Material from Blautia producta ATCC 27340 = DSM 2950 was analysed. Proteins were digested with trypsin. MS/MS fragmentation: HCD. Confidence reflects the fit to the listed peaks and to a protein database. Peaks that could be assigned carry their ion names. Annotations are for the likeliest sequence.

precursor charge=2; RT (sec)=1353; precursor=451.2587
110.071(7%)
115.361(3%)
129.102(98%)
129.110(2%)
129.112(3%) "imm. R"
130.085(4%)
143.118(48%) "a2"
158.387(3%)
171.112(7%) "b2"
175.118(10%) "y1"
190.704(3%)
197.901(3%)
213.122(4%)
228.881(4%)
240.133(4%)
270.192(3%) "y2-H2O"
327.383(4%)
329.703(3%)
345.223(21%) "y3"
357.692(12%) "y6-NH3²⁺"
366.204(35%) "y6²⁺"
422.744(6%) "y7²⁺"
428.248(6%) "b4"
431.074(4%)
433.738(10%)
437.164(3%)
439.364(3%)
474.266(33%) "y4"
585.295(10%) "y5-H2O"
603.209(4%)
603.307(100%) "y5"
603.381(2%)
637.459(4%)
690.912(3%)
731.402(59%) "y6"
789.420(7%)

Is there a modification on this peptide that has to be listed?
Modifications to report: none.

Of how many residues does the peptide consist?
The peptide has 8 residues.

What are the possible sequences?
1) GLKEEGIR | 99%

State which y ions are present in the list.
y1, y3, y4, y5, y6 and y7.

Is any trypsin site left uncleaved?
Number missed: 1, directly after K3.